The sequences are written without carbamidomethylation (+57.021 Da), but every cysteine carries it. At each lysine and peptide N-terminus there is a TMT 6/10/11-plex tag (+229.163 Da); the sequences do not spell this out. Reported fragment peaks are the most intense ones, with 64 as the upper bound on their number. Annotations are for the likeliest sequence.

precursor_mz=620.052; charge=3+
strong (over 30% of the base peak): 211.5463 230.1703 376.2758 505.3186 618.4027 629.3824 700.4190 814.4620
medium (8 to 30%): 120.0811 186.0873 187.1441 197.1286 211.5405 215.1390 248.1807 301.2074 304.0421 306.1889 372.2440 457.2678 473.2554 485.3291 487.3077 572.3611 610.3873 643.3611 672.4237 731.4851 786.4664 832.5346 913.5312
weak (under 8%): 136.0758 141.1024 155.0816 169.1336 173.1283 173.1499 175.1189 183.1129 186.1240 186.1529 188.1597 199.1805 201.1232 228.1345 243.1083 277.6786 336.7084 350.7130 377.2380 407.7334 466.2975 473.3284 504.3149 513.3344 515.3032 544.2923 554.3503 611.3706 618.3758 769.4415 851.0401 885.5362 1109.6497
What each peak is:
- 814.4620: b7
- 230.1703: cleaved tag
- 376.2758: y1
- 505.3186: y2
- 700.4190: b6
- 618.4027: y3
- 629.3824: b5
- 572.3611: b4
- 485.3291: b3
- 731.4851: y4
- 372.2440: b2
- 913.5312: b8
- 832.5346: y5
- 487.3077: y2-H2O
- 786.4664: a7
- 197.1286: LT-H2O internal
- 187.1441: LT-CO internal
- 301.2074: b1
- 457.2678: TLIE internal
- 672.4237: a6
- 215.1390: LT internal
- 186.0873: AN internal
- 611.3706: b5-H2O
- 201.1232: LS internal
- 885.5362: a8
- 173.1283: LS-CO internal
- 554.3503: b4-H2O
- 183.1129: LS-H2O internal
- 1109.6497: b10-H2O
- 243.1083: GAN internal
Putative IDs: {"AALSGANVLTLIEK": "99%"}
Molecular formula: C78[13C]8H150N18[15N]2O24; Theoretical neutral mass: 1857.1341 Da; Matched intensity: 75%; Bonds covered: 13 of 13; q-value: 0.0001; Protein match: Prolow-density lipoprotein receptor-related protein 1 (Lrp1, Q91ZX7); Species: Mus musculus; Neutral mass: 1857.134 Da; Order not fixed by the main ion series: none

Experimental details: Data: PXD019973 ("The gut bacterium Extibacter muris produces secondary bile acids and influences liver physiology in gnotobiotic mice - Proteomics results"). The biological source of the sample is Mus musculus. Cleaved with trypsin. Source instrument: Q Exactive HF.